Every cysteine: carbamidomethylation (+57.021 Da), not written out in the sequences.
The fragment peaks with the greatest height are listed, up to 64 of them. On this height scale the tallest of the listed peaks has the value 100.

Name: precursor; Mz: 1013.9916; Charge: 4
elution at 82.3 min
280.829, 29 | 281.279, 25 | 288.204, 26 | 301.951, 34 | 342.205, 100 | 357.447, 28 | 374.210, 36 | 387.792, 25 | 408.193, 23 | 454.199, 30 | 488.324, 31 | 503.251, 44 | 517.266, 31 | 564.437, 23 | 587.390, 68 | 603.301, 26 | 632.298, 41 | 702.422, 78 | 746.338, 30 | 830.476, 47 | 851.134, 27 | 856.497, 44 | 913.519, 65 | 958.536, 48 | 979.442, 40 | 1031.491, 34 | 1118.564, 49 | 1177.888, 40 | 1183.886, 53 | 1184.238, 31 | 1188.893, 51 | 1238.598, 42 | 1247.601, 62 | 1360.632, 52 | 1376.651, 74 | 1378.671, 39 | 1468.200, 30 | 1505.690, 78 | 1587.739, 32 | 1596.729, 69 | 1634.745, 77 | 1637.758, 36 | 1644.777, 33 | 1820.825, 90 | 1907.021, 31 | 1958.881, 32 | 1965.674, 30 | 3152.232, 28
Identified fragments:
288.204: y2
342.205: b3
374.210: PYI internal
408.193: FPY internal
488.324: y4
503.251: PYIE internal
587.390: y5
632.298: PYIEE internal
702.422: y6
746.338: PYIEEN internal
830.476: y7
958.536: y8
979.442: y15++
1118.564: y9
1188.893: y28+++
1247.601: y10
1360.632: y21++
1376.651: y11
1468.200: b23++
1505.690: y12
1587.739: y25-NH3++
1634.745: y13
1820.825: y14
Candidates, best first:
* DILFPYIEENVKEYLQTHWEEEECQQDVSLLR, probability 99%
Mods: only the fixed ones
Chemical formula: C181H270N44O60S
Calculated monoisotopic mass: 4051.9150 Da
Precursor mass error: +5.5 ppm
Cleavages seen: 16 of 31
Protein match: Enolase-phosphatase E1 (ENOPH1, Q9UHY7)
Species: Homo sapiens
Measured neutral mass: 4051.937 Da

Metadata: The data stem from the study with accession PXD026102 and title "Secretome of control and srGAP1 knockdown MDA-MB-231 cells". Taxonomy: Homo sapiens. Experimental condition: strain: MDA-MB-231; material: conditioned medium (secretome); health: breast cancer; time: 48 h conditioning. Proteins were cut into peptides with trypsin. The mass spectrometer was Q Exactive HF.